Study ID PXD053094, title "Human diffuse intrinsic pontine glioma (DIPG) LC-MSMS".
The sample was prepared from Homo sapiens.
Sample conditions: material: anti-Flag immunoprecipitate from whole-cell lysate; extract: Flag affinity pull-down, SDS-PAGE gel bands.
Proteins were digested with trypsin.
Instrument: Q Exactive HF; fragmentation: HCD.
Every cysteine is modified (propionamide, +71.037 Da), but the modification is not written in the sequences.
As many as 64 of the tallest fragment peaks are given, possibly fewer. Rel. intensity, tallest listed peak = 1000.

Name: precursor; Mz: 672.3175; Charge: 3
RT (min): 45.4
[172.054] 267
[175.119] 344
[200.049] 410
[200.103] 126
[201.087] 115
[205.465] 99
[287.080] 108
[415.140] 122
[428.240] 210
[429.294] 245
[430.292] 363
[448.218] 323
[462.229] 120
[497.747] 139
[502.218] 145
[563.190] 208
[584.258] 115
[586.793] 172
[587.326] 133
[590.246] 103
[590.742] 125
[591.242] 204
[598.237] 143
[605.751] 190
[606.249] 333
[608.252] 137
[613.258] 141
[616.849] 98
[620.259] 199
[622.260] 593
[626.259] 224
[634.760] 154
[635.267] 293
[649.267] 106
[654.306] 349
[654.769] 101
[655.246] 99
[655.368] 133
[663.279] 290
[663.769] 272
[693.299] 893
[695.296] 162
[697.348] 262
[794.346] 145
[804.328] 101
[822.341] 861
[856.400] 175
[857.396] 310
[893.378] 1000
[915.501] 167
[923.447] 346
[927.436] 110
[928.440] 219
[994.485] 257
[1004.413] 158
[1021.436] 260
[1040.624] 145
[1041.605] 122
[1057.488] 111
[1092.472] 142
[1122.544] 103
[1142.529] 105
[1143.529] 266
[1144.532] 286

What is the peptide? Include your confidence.
IKADPDGPEAQAEACSGER [90%]

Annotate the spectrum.
y1 +R = 175.119, y4 +SGE = 448.218, y5 +C = 622.260, y6 +A = 693.299, y7 +E = 822.341, y8 +A = 893.378, y9 +Q = 1021.436, y10 +A = 1092.472, y15^2 = 794.346, b7 = 697.348, b9 +PE = 923.447, b9^2 = 462.229, b10 +A = 994.485, b10^2 = 497.747, b11 +Q = 1122.544, y7-H2O = 804.328, y9-NH3 = 1004.413, y9-H2O^2 = 502.218, int(AQ) = 200.103, int(EA) = 201.087

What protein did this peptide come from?
H/ACA ribonucleoprotein complex subunit 2 (NHP2, Q9NX24), residues 4 to 22.

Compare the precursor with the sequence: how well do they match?
theoretical_mz=672.3093; error=+12.1 ppm.

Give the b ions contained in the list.
b7, b9, b10 and b11.